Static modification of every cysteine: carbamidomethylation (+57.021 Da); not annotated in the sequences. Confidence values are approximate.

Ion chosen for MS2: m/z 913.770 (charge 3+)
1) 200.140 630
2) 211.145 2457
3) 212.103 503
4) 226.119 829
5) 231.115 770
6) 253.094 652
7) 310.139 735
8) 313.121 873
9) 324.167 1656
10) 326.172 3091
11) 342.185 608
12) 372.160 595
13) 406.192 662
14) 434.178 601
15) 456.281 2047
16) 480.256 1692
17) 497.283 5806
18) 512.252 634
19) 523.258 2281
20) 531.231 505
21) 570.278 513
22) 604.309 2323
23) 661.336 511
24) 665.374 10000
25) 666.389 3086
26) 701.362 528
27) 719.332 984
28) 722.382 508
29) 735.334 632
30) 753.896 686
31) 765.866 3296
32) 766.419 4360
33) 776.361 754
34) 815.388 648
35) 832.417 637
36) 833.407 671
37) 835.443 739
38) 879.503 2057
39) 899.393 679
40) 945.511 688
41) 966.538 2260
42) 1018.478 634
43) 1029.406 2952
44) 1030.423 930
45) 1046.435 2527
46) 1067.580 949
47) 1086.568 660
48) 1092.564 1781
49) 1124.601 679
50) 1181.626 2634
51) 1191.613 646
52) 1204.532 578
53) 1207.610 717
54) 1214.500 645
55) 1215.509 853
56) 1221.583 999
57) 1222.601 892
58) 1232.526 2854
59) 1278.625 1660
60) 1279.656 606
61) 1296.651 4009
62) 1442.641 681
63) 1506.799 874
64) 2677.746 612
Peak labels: y4 497.283, y6 665.374, y7 766.419, y8 879.503, y9 966.538, y10 1067.580, y11 1124.601, y12 1181.626, y13 1296.651, y15 1506.799, y15(2+) 753.896, b9 1046.435, b10 1232.526, b12 1442.641, y4-NH3 480.256, y13-H2O 1278.625, b4-NH3 434.178, b8-H2O 899.393, b9-NH3 1029.406, b10-H2O 1214.500, internal PI 211.145, internal PQ 226.119, internal PID 326.172, internal WPID 512.252, b10-H2O iso1 1215.509
Rank 1: QNAHFSTMEWPIDGGTSLTPAPPQR selected as M+1
Match probability: 90%
Formula: C120H180N34O38S
Intensity explained: 60%
Protein match: LLGL scribble cell polarity complex component 2 (LLGL2, Q6P1M3)

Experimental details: The sample is from Homo sapiens. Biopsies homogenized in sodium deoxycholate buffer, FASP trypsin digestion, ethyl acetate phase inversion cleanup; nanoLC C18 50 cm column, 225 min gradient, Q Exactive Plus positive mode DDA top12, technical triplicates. Sample conditions: material: colon mucosa biopsy (sigmoid); clinical group: healthy control; method: nanoLC C18, Q Exactive Plus, positive DDA, label-free. The peptides result from digestion with trypsin. Precursor fragmentation: HCD.